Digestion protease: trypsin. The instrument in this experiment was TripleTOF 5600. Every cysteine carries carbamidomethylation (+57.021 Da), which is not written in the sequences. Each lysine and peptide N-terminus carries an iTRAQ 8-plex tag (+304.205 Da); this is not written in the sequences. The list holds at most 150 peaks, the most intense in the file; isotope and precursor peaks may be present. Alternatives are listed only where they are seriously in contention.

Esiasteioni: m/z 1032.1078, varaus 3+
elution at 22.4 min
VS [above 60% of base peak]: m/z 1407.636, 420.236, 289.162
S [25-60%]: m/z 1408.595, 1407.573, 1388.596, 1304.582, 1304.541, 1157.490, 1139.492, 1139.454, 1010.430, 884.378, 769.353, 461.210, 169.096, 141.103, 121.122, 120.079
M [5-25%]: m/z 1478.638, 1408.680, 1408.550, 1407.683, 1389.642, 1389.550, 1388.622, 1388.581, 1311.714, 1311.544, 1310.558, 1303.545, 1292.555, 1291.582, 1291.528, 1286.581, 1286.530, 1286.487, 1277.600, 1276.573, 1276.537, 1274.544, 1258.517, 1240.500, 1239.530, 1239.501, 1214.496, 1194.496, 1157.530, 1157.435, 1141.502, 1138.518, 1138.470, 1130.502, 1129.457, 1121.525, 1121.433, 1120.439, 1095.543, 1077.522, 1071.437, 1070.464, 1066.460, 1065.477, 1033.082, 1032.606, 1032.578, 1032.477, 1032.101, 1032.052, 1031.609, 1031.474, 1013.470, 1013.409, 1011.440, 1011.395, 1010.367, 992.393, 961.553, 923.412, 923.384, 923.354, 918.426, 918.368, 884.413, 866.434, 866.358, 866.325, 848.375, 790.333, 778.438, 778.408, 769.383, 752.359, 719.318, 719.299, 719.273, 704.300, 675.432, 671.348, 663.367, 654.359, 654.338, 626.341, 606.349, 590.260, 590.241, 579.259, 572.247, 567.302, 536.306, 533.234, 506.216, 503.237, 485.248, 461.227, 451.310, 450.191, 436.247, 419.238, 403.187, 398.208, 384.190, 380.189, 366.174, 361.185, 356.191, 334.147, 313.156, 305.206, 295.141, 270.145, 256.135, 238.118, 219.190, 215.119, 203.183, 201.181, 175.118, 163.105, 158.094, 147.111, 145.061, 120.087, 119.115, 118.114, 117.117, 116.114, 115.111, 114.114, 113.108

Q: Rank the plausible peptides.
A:
- DFSN(deam)DEGSFPASGAPATQSGFEEGDGGR [firm, 98%]

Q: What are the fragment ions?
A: 175.118: y1, 289.162: y3, 461.210: y5, 590.260: y6, 719.299: y7, 866.358: y8, 923.384: y9, 1010.430: y10, 1138.470: y11, 1239.530: y12, 1310.558: y13, 1407.636: y14, 704.300: y14++, 1478.638: y15, 420.236: b1, 567.302: b2, 654.338: b3, 769.353: b4, 884.378: b5, 1070.464: b7, 1157.490: b8, 1304.541: b9, 158.094: y1-NH3, 572.247: y6-H2O, 992.393: y10-H2O, 1121.433: y11-NH3, 1292.555: y13-H2O, 1139.492: b8-H2O, 1286.530: b9-H2O, 626.341: a3, 141.103: internal-PA-CO, 145.061: internal-GS, 169.096: internal-PA, 270.145: internal-PAT, 113.108: reporter ion, 114.114: reporter ion, 115.111: reporter ion, 116.114: reporter ion, 117.117: reporter ion, 118.114: reporter ion, 119.115: reporter ion, 121.122: reporter ion, 1011.440: y10 isotope

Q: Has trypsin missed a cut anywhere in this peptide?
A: Missed cleavages: none.